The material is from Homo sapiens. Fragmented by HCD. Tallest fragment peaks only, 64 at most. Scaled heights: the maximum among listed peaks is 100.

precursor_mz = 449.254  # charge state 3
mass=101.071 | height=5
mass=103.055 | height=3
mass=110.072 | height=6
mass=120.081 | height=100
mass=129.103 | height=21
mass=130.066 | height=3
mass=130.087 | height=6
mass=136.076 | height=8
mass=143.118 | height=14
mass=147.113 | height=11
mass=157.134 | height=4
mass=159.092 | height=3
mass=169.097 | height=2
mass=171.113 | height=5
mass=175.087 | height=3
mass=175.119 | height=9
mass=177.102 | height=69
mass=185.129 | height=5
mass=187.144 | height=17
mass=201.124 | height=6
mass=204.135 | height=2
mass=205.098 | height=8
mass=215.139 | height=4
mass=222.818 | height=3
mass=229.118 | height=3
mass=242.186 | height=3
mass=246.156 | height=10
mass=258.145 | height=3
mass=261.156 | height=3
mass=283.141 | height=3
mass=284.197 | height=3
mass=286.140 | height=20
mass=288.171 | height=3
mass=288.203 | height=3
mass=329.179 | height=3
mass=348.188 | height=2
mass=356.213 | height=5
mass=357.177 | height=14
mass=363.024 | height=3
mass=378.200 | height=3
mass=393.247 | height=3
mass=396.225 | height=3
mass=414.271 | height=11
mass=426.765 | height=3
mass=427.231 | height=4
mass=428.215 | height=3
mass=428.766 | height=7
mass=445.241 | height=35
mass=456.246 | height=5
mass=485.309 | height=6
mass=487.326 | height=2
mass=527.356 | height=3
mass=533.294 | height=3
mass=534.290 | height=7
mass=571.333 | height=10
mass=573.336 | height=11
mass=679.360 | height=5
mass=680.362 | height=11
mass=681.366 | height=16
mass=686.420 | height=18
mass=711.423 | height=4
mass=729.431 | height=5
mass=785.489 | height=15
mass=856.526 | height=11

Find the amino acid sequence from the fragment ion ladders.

Precursor (3+) at m/z 449.254: neutral mass 1344.740 Da.

In the y series, reading runs from the C-terminus and begins at water plus a proton (19.018):
y1 147.113: +128.095 = K
y2 261.156: +114.043 = N
y3 348.188: +87.032 = S
y4 445.241: +97.053 = P
y5 573.336: +128.095 = K
y6 686.420: +113.084 = L/I
y7 785.489: +99.069 = V
y8 856.526: +71.037 = A
Remaining mass between the last y ion and MH+: 489.22 = an unresolved gap

So far the sequence reads [489.22]AVLKPSNK, with masses in place of the unread parts. Read L as L or I.

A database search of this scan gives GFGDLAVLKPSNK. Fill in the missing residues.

Gap 489.22 -> GFGDL (489.222)
Peptide mass: 1344.740 Da (calculated).

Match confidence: secure, 99%
Interpreted peaks: 120.081 F immonium | 177.102 a2 | 445.241 y4 | 129.103 y1-H2O | 286.140 GDL internal | 686.420 y6 | 785.489 y7 | 143.118 AV-CO internal | 357.177 GDLA internal | 856.526 y8 | 573.336 y5 | 147.113 y1 | 571.333 y11++ | 205.098 b2 | 428.766 y8++ | 130.087 y1-NH3 | 485.309 y9++ | 201.124 DL-CO internal | 171.113 AV internal | 185.129 LA internal | 157.134 LA-CO internal | 427.231 y4-H2O | 428.215 y4-NH3 | 242.186 LK internal | 393.247 y7++ | 261.156 y2 | 284.197 LAV internal | 229.118 DL internal | 348.188 y3